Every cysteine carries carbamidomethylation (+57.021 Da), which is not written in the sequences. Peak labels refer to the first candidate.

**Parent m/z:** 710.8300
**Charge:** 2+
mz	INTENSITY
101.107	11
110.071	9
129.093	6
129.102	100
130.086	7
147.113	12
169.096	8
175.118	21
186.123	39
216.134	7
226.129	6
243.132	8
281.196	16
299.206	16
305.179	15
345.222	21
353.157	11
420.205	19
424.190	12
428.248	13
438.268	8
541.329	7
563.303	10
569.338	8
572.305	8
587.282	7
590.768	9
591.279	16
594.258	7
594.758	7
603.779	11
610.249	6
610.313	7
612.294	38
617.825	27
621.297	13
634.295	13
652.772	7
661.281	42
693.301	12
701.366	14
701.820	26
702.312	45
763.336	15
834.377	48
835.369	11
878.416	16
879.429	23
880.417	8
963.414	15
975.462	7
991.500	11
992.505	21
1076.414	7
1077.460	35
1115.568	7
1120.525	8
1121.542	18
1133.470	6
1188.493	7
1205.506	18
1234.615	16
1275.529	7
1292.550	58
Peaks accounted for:
m/z 175.12: y1
m/z 345.22: y3
m/z 634.30: y5
m/z 763.34: y6
m/z 834.38: y7
m/z 963.41: y8
m/z 1077.46: y9
m/z 1205.51: y10
m/z 1292.55: y11
m/z 216.13: b2
m/z 587.28: b5
m/z 1076.41: b9
m/z 1188.49: y10-NH3
m/z 594.26: y10-H2O²⁺
m/z 1275.53: y11-NH3
m/z 101.11: a1
m/z 701.82: parent-H2O²⁺
m/z 702.31: parent-NH3²⁺
m/z 594.76: y10-H2O²⁺ 13C
m/z 835.37: y7 13C
Ranking: {"KSQNEAECEGLR": 0.99}
Modified residues: only the fixed ones
Theoretical neutral mass: 1419.6412 Da
Intensity explained: 36%
Cleavages seen: 9 of 11
Protein match: Protein regulator of cytokinesis 1 (Prc1, Q99K43)
Species: Mus musculus
Measured neutral mass: 1419.645 Da
Order not shown by the fragments: C8-E9, G10-L11

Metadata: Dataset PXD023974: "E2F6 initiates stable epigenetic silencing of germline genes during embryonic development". Sample origin: Mus musculus. Conditions of this sample: strain: E14TG2a embryonic stem cells; material: nuclear extract; genotype: control (no tagged E2F6); treatment: anti-HA immunoprecipitation. MS/MS acquired on Q Exactive Plus.